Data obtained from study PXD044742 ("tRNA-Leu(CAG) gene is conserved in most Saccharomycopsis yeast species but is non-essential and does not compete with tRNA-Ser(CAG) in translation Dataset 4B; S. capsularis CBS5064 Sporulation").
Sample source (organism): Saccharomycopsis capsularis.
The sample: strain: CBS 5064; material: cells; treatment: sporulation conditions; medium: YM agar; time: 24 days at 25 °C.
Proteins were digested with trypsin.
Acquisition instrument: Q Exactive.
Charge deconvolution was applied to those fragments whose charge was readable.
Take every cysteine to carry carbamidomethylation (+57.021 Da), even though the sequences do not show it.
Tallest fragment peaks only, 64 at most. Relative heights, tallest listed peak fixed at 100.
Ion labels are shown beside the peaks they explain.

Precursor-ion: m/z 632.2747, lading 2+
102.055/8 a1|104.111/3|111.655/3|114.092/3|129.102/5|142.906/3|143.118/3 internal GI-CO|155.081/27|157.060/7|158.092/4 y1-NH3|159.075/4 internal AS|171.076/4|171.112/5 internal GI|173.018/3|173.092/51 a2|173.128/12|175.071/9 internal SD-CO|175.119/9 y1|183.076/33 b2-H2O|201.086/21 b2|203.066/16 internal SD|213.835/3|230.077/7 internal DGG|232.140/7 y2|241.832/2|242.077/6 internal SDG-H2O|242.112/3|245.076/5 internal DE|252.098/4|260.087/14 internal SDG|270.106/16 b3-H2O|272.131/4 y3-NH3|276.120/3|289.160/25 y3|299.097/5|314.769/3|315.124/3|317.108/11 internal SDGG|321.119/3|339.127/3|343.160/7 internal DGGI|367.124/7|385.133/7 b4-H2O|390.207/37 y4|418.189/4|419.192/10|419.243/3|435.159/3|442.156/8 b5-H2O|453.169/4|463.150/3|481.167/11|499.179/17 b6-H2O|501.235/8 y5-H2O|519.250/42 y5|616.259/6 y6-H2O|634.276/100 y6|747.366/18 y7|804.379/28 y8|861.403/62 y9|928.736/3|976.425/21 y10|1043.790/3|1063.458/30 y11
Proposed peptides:
#1 EASDGGIDETGGR, 99%
Elemental formula: C48H78N16O24
Theoretical neutral mass: 1262.5375 Da
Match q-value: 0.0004
Measured neutral mass: 1262.535 Da